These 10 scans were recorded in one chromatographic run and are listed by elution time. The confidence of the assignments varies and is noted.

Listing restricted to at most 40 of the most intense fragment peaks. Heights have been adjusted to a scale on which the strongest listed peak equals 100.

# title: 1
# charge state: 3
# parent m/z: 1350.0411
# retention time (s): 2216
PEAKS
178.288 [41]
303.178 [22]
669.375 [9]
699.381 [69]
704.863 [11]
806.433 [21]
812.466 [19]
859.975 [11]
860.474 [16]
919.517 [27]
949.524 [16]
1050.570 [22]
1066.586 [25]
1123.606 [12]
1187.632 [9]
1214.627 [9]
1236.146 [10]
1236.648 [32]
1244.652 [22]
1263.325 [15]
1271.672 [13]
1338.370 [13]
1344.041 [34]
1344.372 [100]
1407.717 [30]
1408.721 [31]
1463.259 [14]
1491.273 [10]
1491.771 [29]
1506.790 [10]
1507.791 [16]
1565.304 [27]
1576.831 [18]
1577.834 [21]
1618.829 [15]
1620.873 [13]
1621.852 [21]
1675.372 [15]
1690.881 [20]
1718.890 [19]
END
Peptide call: LFLTHGHLFGPENLPALNQN(+0.98)DVLVYGHTHLPVAEQR
Estimated probability: 30%
Lower-ranked matches: LFLTHGHLFGPENLPALN(+0.98)QNDVLVYGHTHLPVAEQR (prob. 25%); LFLTHGHLFGPEN(+0.98)LPALNQNDVLVYGHTHLPVAEQR (prob. 15%); LFLTHGHLFGPENLPALNQ(+0.98)NDVLVYGHTHLPVAEQR (prob. 10%); something else (prob. 20%)
The fragments leave the site open.
Ion assignments, assuming the first:
ion	m/z
y2	303.178
b6	669.375
y6	699.381
b7	806.433
y7	812.466
y15 2+	859.975
y15 2+ isotope	860.474
b8	919.517
y8	949.524
y9	1050.570
b9	1066.586
b10	1123.606
y10	1187.632
y22 2+	1236.648
y11	1244.652
y34 3+	1263.325
b23 2+	1271.672
parent-H2O 3+	1344.041
parent-NH3 3+	1344.372
y12	1407.717
y12 isotope	1408.721
y26 2+	1463.259
b27-NH3 2+	1491.273
y27 2+	1491.771
y13	1506.790
y13 isotope	1507.791
y28 2+	1565.304
b14	1576.831
b14 isotope	1577.834
b29 2+	1618.829
y29 2+	1621.852
b30 2+	1675.372
y31 2+	1718.890

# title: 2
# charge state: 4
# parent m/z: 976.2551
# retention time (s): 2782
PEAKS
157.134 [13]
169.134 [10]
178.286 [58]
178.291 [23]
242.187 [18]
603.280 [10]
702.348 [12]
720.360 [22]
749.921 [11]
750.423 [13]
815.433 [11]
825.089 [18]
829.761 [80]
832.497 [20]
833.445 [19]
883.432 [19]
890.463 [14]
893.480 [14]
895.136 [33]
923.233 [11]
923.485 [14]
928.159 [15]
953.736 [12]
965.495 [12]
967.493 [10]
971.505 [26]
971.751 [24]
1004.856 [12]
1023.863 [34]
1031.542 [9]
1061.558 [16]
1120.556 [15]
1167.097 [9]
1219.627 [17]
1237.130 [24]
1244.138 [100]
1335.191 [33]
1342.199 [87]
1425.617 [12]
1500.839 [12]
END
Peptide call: EQLSYVIGTEVPVPGGE(+14.02)ASAIQSVHITHVEDAANTLR
Estimated probability: 35%
Lower-ranked matches: something else (prob. 65%)
Ion assignments:
ion	m/z
b5-H2O	603.280
b6-H2O	702.348
b6	720.360
b7-H2O	815.433
y24 3+	829.761
b7	833.445
b8	890.463
y26 3+	895.136
y27 3+	928.159
parent-H2O 4+	971.751
y29 3+	1004.856
y30 3+	1023.863
y19 2+	1031.542
y31 3+	1061.558
b10	1120.556
y22 2+	1167.097
b11	1219.627
y24 2+	1244.138
y26 2+	1342.199

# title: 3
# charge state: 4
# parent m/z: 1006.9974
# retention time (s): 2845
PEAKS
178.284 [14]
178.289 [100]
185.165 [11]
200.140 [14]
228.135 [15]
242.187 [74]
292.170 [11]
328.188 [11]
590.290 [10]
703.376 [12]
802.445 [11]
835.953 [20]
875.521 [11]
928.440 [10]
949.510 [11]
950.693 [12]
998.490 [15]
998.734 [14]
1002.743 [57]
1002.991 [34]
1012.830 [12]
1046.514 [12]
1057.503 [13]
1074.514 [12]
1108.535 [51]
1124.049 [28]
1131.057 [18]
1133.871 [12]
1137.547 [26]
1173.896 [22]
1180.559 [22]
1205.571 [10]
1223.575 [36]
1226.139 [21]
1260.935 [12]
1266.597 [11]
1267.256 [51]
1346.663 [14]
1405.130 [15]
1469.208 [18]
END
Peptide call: EAPEGTVKDIKEQEVYMGEIPLMTDNGTFVINGTE(+14.02)R
Estimated probability: 35%
Lower-ranked matches: something else (prob. 65%)
Ion assignments:
ion	m/z
y5	590.290
y6	703.376
y7	802.445
y8	949.510
parent-NH3 4+	1002.743
b18 2+	1002.991
b20 2+	1124.049

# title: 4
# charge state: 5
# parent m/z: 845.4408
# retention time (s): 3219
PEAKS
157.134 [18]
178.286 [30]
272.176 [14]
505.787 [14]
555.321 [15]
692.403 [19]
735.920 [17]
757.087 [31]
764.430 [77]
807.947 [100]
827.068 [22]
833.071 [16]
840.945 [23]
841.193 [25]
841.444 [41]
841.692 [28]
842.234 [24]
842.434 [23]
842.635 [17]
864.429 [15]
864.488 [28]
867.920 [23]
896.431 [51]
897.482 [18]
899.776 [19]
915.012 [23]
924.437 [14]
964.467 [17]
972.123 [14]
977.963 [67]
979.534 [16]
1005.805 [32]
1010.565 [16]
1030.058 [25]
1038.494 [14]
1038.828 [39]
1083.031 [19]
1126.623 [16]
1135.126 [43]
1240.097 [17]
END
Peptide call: none found

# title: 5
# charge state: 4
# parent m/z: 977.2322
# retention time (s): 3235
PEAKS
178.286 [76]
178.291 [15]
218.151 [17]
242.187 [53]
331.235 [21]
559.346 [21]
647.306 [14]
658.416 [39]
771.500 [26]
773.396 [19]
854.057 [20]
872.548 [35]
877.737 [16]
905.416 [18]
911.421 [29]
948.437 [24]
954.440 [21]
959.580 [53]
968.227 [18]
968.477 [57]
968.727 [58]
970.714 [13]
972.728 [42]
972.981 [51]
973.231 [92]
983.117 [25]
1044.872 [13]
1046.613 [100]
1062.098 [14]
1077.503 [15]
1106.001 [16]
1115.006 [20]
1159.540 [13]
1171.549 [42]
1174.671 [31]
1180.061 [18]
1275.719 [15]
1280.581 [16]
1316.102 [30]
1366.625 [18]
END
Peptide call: EFEQIYPKPGWVEHDPM(+15.99)EIW(+31.99)ATQSSTLVEVLAK
Estimated probability: 25%
Lower-ranked matches: EFEQIYPKP(+15.99)GWVEHDPMEIW(+31.99)ATQSSTLVEVLAK (prob. 10%); something else (prob. 65%)
The fragments leave the site open.
Ion assignments, assuming the first:
ion	m/z
y2	218.151
y3	331.235
y5	559.346
b5	647.306
y6	658.416
y7	771.500
b20 3+	854.057
y8	872.548
b21 3+	877.737
b22 3+	911.421
y9	959.580
parent-H2O 4+	972.728
parent-NH3 4+	972.981
parent-NH3 4+ isotope	973.231
b24 3+	983.117
y10	1046.613
b18-H2O 2+	1106.001
b18 2+	1115.006
b29 3+	1159.540
b19 2+	1171.549
y11	1174.671
y12	1275.719
b20 2+	1280.581
b21 2+	1316.102
b22 2+	1366.625

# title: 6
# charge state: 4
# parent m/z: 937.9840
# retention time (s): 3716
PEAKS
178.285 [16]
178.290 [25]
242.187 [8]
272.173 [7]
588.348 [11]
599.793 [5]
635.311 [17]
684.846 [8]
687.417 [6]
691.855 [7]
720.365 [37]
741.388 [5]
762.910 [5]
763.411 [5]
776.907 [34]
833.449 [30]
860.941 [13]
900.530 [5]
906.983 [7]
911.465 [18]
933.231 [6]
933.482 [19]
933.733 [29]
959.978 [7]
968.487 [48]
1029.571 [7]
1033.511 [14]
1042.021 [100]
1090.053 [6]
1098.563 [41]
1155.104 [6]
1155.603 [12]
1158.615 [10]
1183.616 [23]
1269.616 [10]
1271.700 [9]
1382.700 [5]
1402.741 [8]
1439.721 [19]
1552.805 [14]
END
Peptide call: APVYTVTHGDIDLGLLFNTNGFMLEENVVSTKPR via the M+1 peak
Estimated probability: 90%
Ion assignments:
ion	m/z
y2	272.173
y5	588.348
b12 2+	635.311
y6	687.417
b13 2+	691.855
b14 2+	720.365
b15 2+	776.907
b16 2+	833.449
y15 2+	860.941
y8	900.530
b17 2+	906.983
y16 2+	911.465
parent-H2O 4+	933.231
parent-NH3 4+	933.482
parent-NH3 4+ isotope	933.733
y17-NH3 2+	959.978
y17 2+	968.487
y9	1029.571
y18-NH3 2+	1033.511
y18 2+	1042.021
y19-NH3 2+	1090.053
y19 2+	1098.563
y20 2+	1155.104
y20 2+ isotope	1155.603
y10	1158.615
y21 2+	1183.616
b12	1269.616
y11	1271.700
b13	1382.700
y12	1402.741
b14	1439.721
b15	1552.805

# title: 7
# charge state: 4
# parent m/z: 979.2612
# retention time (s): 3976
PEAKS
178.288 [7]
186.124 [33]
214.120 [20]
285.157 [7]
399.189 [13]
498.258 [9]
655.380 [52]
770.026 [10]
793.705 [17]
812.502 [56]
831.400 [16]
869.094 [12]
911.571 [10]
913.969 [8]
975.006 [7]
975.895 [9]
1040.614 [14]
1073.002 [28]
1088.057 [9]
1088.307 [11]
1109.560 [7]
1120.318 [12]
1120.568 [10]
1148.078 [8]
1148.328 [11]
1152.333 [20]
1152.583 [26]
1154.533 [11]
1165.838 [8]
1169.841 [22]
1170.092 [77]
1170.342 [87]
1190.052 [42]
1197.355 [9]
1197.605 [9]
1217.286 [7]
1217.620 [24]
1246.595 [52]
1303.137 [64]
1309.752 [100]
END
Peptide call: FAGDLFHTRPLE(+14.02)EEADTSNYALIPTAEVPLTNLVR
Estimated probability: 10%
Lower-ranked matches: FAGDLFHTRPLEEE(+14.02)ADTSNYALIPTAEVPLTNLVR (prob. 10%); FAGDLFHTRPLEE(+14.02)EADTSNYALIPTAEVPLTNLVR (prob. 10%); something else (prob. 70%)
The fragments leave the site open.
Ion assignments, assuming the first:
ion	m/z
PTAE internal	399.189
PTAEV internal	498.258
y12 2+	655.380
b20 3+	770.026
b21 3+	793.705
y7	812.502
b22 3+	831.400
b23 3+	869.094
y8	911.571
parent-NH3 4+	975.006
y9	1040.614
b19 2+	1073.002
b20 2+	1154.533
b21 2+	1190.052
b22 2+	1246.595
b23 2+	1303.137
y12	1309.752

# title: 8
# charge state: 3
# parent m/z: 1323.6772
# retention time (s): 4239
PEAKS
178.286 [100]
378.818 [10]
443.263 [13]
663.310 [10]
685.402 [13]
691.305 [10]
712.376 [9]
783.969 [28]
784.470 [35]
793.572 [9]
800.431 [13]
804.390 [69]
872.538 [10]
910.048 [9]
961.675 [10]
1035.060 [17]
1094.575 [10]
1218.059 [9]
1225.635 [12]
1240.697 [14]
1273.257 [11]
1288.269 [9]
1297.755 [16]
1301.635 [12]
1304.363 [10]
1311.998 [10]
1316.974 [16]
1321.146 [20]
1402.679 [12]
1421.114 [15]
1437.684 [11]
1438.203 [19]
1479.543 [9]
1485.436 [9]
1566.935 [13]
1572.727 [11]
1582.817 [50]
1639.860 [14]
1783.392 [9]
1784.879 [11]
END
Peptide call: FFMQHLPENLEGEIVDLGC(+57.02)GN(+0.98)GVIGLTLLDKNPQAK via the M+1 peak
Estimated probability: 90%
Ion assignments:
ion	m/z
y4	443.263
a5	663.310
y6	685.402
b5	691.305
y15 2+	783.969
y15 2+ isotope	784.470
y7	800.431
b6	804.390
y20 2+	1035.060
y12	1297.755
y15	1566.935
b13	1572.727
y30 2+	1582.817
b15	1784.879

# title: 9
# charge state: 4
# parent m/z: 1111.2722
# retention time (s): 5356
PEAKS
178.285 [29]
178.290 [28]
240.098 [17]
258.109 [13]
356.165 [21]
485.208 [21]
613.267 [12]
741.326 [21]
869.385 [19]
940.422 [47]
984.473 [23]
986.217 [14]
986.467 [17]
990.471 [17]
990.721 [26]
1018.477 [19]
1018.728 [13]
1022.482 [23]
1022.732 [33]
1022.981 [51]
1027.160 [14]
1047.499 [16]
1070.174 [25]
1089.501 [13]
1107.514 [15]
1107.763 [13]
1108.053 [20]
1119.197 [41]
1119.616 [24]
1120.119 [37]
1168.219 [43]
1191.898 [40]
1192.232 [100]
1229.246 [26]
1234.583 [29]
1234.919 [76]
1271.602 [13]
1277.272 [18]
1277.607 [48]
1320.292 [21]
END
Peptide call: C(+39.99)IVEQQQAFFEQGEEYMKPM(+15.99)VLADIAQAVEMHESTISR
Estimated probability: 20%
Lower-ranked matches: C(+39.99)IVEQQQAFFEQGEEYM(+15.99)KPMVLADIAQAVEMHESTISR (prob. 15%); something else (prob. 65%)
The fragments leave the site open.
Ion assignments, assuming the first:
ion	m/z
b3	356.165
b4	485.208
b5	613.267
b6	741.326
b7	869.385
b8	940.422
y26 3+	984.473
y35 4+	1022.482
y35 4+ isotope	1022.732
y35 4+ 2nd isotope	1022.981
y27 3+	1027.160
y28 3+	1070.174
y9	1089.501
y29 3+	1119.197
y30 3+	1168.219
y31 3+	1191.898
y31 3+ isotope	1192.232
y32 3+	1234.583
y32 3+ isotope	1234.919
y33 3+	1277.272
y33 3+ isotope	1277.607

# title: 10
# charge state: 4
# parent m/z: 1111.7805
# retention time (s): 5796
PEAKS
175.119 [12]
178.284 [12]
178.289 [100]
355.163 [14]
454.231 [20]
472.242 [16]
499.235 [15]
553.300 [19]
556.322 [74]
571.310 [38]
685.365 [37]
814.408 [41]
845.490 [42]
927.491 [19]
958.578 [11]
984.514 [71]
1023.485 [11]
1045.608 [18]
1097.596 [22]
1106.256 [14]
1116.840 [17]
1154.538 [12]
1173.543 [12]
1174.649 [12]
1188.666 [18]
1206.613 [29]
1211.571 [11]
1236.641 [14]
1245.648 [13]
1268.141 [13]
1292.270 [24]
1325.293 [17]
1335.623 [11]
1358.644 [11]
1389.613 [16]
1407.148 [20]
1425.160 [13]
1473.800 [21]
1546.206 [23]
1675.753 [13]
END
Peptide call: not identified

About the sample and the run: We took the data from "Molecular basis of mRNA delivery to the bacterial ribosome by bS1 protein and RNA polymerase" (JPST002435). The sample derives from Escherichia coli. Experimental condition: fraction: peptide SEC fraction 5. enzyme=trypsin. Tandem mass spectra were obtained on Orbitrap Fusion Lumos by means of HCD fragmentation.